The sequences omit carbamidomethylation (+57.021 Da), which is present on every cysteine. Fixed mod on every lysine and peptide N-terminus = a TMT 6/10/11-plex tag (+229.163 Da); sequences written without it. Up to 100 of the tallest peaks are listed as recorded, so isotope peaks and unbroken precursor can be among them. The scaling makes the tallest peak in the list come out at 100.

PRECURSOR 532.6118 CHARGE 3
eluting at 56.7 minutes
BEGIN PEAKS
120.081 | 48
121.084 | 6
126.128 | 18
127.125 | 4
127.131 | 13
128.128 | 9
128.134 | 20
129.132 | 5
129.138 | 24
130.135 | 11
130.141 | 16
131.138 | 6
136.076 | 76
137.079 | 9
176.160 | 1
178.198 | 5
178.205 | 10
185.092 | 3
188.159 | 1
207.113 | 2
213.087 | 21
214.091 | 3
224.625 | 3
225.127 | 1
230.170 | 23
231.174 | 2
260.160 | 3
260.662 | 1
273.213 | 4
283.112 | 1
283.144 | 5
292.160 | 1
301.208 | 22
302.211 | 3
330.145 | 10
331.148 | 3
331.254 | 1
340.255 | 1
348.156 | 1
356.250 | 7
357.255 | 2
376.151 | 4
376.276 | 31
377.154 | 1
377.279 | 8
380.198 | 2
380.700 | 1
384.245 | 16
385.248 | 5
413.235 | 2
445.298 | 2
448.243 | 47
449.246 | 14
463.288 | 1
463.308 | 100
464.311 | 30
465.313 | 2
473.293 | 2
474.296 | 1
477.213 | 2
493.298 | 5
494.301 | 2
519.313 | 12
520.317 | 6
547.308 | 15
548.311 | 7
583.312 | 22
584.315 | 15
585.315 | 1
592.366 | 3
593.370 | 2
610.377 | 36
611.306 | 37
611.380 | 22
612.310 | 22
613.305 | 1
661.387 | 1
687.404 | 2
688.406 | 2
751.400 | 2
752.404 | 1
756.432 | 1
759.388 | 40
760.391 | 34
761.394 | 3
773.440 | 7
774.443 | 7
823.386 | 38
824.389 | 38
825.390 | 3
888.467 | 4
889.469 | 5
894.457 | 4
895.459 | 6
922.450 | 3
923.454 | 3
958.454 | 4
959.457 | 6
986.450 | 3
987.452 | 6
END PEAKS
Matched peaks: 376.276 is y1 +K; 463.308 is y2 +S; 610.377 is y3 +F; 773.440 is y4 +Y; 888.467 is y5 +D; 301.208 is b1 +A; 448.243 is b2 +M(ox); 611.306 is b3 +Y; 823.386 is b5 +PD; 986.450 is b6 +Y; 445.298 is y2-H2O; 592.366 is y3-H2O; 384.245 is b2-CH4SO; 547.308 is b3-CH4SO; 759.388 is b5-CH4SO; 922.450 is b6-CH4SO; 273.213 is a1; 583.312 is a3; 958.454 is a6; 185.092 is int PD-CO; 213.087 is int PD; 376.151 is int YPD; 120.081 is Imm-F; 136.076 is Imm-Y; 230.170 is tag ion; 126.128 is reporter ion; 127.125 is reporter ion; 127.131 is reporter ion; 128.128 is reporter ion; 128.134 is reporter ion; 129.132 is reporter ion; 129.138 is reporter ion; 130.135 is reporter ion; 130.141 is reporter ion; 131.138 is reporter ion; 121.084 is Imm-F+i; 137.079 is Imm-Y+i; 214.091 is int PD+i; 231.174 is tag ion+i; 302.211 is b1+i; 377.154 is int YPD+i; 377.279 is y1+i; 385.248 is b2-CH4SO+i; 449.246 is b2+i; 464.311 is y2+i; 465.313 is y2+2i; 548.311 is b3-CH4SO+i; 584.315 is a3+i; 585.315 is a3+2i; 593.370 is y3-H2O+i; 611.380 is y3+i; 612.310 is b3+i; 760.391 is b5-CH4SO+i; 761.394 is b5-CH4SO+2i; 824.389 is b5+i; 825.390 is b5+2i; 889.469 is y5+i
Best candidate: AM(ox)YPDYFSK (very strong, 99%)
PTMs: oxidation on M2
Theoretical neutral mass: 1594.8107 Da
Error: +1.8 ppm
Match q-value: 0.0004
Residues the ladder does not order: none

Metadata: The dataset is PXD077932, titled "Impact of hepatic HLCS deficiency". Organism of origin: Mus musculus. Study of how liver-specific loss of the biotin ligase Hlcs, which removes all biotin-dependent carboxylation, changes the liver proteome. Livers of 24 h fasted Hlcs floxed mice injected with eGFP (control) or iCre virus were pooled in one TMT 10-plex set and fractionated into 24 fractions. The sample: run type: fraction series; material: liver; genotype: Hlcs floxed; time: 24 h fasted; tmt mix: eGFP-injected control and iCre-injected Hlcs liver knockout; fraction: 6. Protease: trypsin. Spectra were acquired by HCD fragmentation; the instrument was Orbitrap Fusion Lumos.